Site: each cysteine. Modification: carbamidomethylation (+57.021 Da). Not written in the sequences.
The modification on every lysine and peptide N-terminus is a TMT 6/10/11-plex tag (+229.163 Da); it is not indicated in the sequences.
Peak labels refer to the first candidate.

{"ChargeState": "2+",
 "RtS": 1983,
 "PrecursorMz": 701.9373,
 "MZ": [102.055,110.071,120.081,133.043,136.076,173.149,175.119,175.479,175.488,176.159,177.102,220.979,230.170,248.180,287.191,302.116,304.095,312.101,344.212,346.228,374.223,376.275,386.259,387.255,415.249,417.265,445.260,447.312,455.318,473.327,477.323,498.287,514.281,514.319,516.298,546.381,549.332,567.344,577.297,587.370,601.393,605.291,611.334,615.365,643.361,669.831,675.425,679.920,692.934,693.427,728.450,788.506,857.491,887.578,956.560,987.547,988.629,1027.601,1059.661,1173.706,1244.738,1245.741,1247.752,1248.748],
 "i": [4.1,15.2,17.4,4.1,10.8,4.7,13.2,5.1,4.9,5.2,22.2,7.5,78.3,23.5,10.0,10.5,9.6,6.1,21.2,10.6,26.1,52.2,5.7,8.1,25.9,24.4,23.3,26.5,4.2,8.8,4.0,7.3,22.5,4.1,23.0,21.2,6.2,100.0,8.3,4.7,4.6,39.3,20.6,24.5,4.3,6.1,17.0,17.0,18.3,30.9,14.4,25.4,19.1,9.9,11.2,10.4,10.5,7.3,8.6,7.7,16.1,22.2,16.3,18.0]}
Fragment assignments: 376.275 y(1) +K | 447.312 y(2) +A | 546.381 y(3) +V | 675.425 y(4) +E | 788.506 y(5) +L | 887.578 y(6) +V | 988.629 y(7) +T | 1059.661 y(8) +A | 344.212 b(1) +N | 415.249 b(2) +A | 516.298 b(3) +T | 615.365 b(4) +V | 728.450 b(5) +L | 857.491 b(6) +E | 956.560 b(7) +V | 1027.601 b(8) +A | 498.287 b(3)-H2O | 387.255 a(2) | 587.370 a(4) | 692.934 p-H2O++ | 693.427 p-NH3++ | 102.055 imm. E | 230.170 cleaved tag
Rank 1: NATVLEVAK
Confidence: more likely than not, 65%
Could also be: NATVIEVAK - less likely, 35%
The I/L forms fit the peaks equally well.
Precursor neutral mass: 1401.860 Da

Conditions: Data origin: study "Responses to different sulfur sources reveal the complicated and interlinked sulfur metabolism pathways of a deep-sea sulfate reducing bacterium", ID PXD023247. Sample organism: Oceanidesulfovibrio marinus. Sample conditions: run type: fraction series; strain: CS1; material: cells. Digestion enzyme: trypsin. Measured on Q Exactive Plus (HCD).